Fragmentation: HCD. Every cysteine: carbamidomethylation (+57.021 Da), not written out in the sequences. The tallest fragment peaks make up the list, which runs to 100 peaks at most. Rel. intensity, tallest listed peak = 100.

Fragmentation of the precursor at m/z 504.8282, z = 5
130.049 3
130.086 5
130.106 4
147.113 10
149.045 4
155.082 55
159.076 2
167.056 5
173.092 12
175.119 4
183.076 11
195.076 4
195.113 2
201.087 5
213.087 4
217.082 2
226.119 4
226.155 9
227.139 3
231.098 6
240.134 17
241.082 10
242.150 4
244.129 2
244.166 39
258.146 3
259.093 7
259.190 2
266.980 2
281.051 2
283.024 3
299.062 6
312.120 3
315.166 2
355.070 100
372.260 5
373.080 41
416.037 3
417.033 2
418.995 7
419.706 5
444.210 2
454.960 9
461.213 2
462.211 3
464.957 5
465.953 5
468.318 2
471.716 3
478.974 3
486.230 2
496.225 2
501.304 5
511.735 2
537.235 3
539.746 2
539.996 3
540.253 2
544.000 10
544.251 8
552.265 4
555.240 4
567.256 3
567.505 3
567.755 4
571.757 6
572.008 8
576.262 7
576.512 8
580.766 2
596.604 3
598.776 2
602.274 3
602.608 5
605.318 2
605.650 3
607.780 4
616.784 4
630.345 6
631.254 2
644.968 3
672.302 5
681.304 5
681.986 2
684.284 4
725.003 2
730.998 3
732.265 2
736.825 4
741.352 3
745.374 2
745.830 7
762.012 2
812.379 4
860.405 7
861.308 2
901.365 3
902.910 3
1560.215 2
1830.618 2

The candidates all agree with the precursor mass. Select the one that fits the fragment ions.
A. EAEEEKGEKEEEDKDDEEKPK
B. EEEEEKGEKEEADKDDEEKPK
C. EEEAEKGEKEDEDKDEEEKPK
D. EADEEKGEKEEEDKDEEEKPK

Chosen: A (EAEEEKGEKEEEDKDDEEKPK).

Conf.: secure
Explained peaks:
* 130.086 = y1-NH3
* 147.113 = y1
* 173.092 = a2
* 183.076 = b2-H2O
* 201.087 = b2
* 226.155 = y2-H2O
* 227.139 = y2-NH3
* 242.150 = y4-H2O 2+
* 244.166 = y2
* 312.120 = b3-H2O
* 315.166 = internal-EKG
* 372.260 = y3
* 444.210 = internal-EEKG
* 501.304 = y4
* 540.253 = y13 3+
* 552.265 = y9 2+
* 602.274 = y15 3+
* 602.608 = y15 3+ isotope
* 607.780 = y10-H2O 2+
* 616.784 = y10 2+
* 630.345 = y5
* 644.968 = y16 3+
* 672.302 = y11-H2O 2+
* 681.304 = y11 2+
* 730.998 = y18 3+
* 736.825 = y12-H2O 2+
* 745.374 = y6
* 745.830 = y12 2+
* 860.405 = y7
* 902.910 = y15 2+